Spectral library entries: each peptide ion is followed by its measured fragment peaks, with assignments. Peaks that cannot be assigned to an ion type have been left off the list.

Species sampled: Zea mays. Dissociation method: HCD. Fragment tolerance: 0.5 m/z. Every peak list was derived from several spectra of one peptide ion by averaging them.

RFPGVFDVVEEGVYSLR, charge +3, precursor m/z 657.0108
175.1 12 y(1)
201.2 8 b(3)²⁺
358.2 6 y(3)-NH3
375.3 12 y(3)
430.4 10 a(4)
458.3 7 b(4)
529.4 8 a(5)
538.4 31 y(4)
557.4 25 b(5)
558.4 12 b(5) 13C
637.5 10 y(5)
694.5 47 y(6)
695.5 13 y(6) 13C
704.5 7 b(6)
747.5 7 y(13)-H2O²⁺
805.6 6 y(7)-H2O
819.5 100 b(7)
820.5 28 b(7) 13C
823.5 35 y(7)
824.6 9 y(7) 13C
918.6 42 b(8)
919.6 15 b(8) 13C
934.6 7 y(8)-H2O
952.6 44 y(8)
953.6 13 y(8) 13C
999.7 11 b(9)-H2O
1017.7 14 b(9)
1018.6 7 b(9) 13C
1051.6 19 y(9)
1052.7 8 y(9) 13C
1146.7 8 b(10)
1332.8 6 b(12)
Chance of being right: 0.99

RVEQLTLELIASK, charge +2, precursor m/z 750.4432
130.2 15 y(1)-NH3
147.1 31 y(1)
216.2 15 y(2)-H2O
234.2 48 y(2)
287.2 9 y(3)-H2O
305.2 47 y(3)
385.3 11 b(3)
418.3 17 y(4)
485.5 31 b(8)²⁺ or y(9)-H2O²⁺
531.4 10 y(5)
542.1 18 b(9)²⁺
626.4 12 b(5)
709.5 11 b(6)-H2O
727.6 17 b(6)
741.8 31 prec-H2O²⁺
840.7 22 b(7)
841.6 8 b(7) 13C
941.6 10 a(8)
952.6 8 b(8)-NH3
969.6 100 b(8)
970.7 31 b(8) 13C
1054.7 9 a(9)
1082.7 79 b(9)
1083.7 35 b(9) 13C
1167.8 23 a(10)
1195.9 44 b(10)
1196.8 16 b(10) 13C
1238.8 13 a(11)
1266.8 41 b(11)
1267.8 16 b(11) 13C
1353.9 11 b(12)
1354.8 7 b(12) 13C
Chance of being right: 0.99